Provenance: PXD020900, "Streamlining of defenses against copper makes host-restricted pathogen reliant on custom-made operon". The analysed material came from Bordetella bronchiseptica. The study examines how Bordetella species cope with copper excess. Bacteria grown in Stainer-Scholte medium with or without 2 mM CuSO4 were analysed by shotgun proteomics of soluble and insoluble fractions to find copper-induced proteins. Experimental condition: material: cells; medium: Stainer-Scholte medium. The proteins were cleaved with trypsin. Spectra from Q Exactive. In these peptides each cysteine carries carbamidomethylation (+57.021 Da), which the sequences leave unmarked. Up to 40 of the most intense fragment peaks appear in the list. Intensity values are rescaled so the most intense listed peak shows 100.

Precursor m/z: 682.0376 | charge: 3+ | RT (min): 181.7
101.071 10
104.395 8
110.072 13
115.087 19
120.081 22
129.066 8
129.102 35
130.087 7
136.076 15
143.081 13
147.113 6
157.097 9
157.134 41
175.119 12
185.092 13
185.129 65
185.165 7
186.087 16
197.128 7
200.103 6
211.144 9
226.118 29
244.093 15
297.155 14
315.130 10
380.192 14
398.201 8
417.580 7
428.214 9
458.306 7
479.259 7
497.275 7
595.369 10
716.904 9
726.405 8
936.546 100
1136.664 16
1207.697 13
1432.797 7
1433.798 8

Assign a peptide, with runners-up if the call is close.
- IAAGDPSPQATVPLMHALVR (0.99)

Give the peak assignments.
y1 175.12
y4 458.31
y5 595.37
y6 726.41
y8 936.55
y10 1136.66
y11 1207.70
y13 1432.80
y13^2 716.90
b2 185.13
b5 428.21
a2 157.13
int AA-28 115.09
int AG 129.07
int AA 143.08
int PS-28 157.10
int PS 185.09
int VP 197.13
int QA 200.10
int PL 211.14
int PQ 226.12
int AGD 244.09
int PQA 297.16
int AAGD 315.13
int PQAT 398.20
int PQATV 497.28
Imm-Q 101.07
Imm-H 110.07
y13 iso1 1433.80

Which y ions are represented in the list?
y1, y4, y5, y6, y8, y10, y11 and y13.